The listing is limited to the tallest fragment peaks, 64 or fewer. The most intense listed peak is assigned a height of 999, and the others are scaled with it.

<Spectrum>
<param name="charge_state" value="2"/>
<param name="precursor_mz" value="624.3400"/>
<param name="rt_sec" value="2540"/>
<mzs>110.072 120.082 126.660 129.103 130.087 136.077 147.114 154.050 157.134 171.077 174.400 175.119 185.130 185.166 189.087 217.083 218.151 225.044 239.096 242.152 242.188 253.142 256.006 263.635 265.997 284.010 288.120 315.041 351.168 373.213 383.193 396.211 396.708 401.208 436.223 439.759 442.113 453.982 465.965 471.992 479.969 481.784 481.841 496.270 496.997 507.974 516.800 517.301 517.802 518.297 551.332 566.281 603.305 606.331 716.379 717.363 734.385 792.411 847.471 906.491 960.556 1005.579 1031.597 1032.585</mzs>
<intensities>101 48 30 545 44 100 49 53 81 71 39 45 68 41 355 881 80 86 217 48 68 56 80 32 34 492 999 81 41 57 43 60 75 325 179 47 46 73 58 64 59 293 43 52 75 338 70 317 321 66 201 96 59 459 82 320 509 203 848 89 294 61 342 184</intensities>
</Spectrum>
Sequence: SEALIQGLSMAK
Assignment confidence: confident, 99%
Molecular formula: C53H94N14O18S; Theoretical neutral mass: 1246.6591 Da; Source protein: Coiled-coil domain-containing protein 57 (CCDC57, Q2TAC2); Precursor neutral mass: 1246.665 Da; Order taken from the database: S1-E2, G7-L8, S9-M10
Ions assigned: 129.10 [y1-H2O], 130.09 [y1-NH3], 147.11 [y1], 157.13 [int(AL-CO)], 185.13 [int(AL)], 189.09 [a2], 217.08 [b2], 218.15 [y2], 242.15 [int(IQ)], 288.12 [b3], 373.21 [a4], 383.19 [b4-H2O], 401.21 [b4], 436.22 [y4], 496.27 [b5-H2O], 606.33 [y6], 716.38 [y7-H2O], 717.36 [y7-NH3], 734.39 [y7], 847.47 [y8], 960.56 [y9], 1031.60 [y10]

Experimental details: Derived from Homo sapiens. Cleaved with trypsin. Fragmentation used: HCD.